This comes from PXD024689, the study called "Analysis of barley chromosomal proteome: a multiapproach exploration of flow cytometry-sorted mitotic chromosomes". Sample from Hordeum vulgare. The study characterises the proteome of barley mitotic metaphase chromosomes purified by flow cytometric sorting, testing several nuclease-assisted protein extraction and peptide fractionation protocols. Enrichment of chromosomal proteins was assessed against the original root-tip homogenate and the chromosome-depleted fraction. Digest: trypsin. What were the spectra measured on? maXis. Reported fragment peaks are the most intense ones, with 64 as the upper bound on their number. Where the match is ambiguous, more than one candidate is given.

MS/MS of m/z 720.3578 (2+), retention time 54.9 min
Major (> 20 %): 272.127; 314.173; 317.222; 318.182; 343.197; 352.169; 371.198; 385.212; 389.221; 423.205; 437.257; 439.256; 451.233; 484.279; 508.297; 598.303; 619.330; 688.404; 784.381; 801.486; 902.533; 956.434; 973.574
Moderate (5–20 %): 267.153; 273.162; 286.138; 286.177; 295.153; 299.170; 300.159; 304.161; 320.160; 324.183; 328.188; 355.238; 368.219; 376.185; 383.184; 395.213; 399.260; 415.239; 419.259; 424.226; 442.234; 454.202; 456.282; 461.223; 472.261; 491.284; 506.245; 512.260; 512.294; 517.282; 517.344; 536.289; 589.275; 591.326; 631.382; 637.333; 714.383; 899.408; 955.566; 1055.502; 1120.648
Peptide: IAEAVGDWFFER
How sure: 99%
Mods: none; Elemental formula: C68H94N16O19; Calculated monoisotopic mass: 1438.6881 Da; Precursor mass error: +9.0 ppm; Intensity explained: 34%; Cleavages seen: 8 of 11; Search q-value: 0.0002; Observed mass: 1438.701 Da
Annotation:
- 272.127: internal-AEA
- 286.177: a3
- 300.159: internal-EAV
- 304.161: y2
- 314.173: b3
- 371.198: internal-AEAV
- 385.212: b4
- 451.233: y3
- 456.282: a5
- 484.279: b5
- 598.303: y4
- 784.381: y5
- 899.408: y6
- 956.434: y7
- 1055.502: y8
Probable co-eluting peptide: LGFFATLGNTVVAK/2 at m/z 719.41, with y3 317.222, b3 318.182, b5 536.289, y6 631.382, y7 688.404, y8 801.486, y9 902.533, y10 973.574, y11 1120.648